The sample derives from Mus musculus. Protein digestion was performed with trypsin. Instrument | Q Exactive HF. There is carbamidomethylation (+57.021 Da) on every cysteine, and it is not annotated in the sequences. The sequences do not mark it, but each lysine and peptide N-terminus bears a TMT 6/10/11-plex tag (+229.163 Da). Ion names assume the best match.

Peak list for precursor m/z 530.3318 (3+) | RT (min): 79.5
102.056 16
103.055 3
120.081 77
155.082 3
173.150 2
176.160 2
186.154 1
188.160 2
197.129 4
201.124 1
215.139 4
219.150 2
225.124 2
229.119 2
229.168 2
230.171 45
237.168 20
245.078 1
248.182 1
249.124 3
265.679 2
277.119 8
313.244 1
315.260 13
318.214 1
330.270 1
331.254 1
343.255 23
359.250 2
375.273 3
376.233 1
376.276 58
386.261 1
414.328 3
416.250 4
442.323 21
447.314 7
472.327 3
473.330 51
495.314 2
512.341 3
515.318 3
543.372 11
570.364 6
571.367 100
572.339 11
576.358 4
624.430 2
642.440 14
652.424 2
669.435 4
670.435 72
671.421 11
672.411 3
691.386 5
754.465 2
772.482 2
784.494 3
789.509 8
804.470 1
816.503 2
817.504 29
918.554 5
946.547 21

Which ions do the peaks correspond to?
102.06 (imm. E), 120.08 (imm. F), 155.08 (internal GP), 201.12 (internal VE-CO), 229.12 (internal VE), 230.17 (whole tag), 237.17 (y2++), 249.12 (internal FE-CO), 265.68 (y3++), 277.12 (internal FE), 315.26 (a1), 343.26 (b1), 359.25 (y1-NH3), 376.28 (y1), 414.33 (a2), 416.25 (y9+++), 442.32 (b2), 473.33 (y2), 512.34 (y3-H2O), 543.37 (a3), 571.37 (b3), 642.44 (a4), 652.42 (b4-H2O), 670.44 (b4), 754.47 (y5-H2O), 772.48 (y5), 789.51 (a5), 817.50 (b5), 918.55 (a6), 946.55 (b6)

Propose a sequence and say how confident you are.
1. IVEVFEIGPK, probability 0.99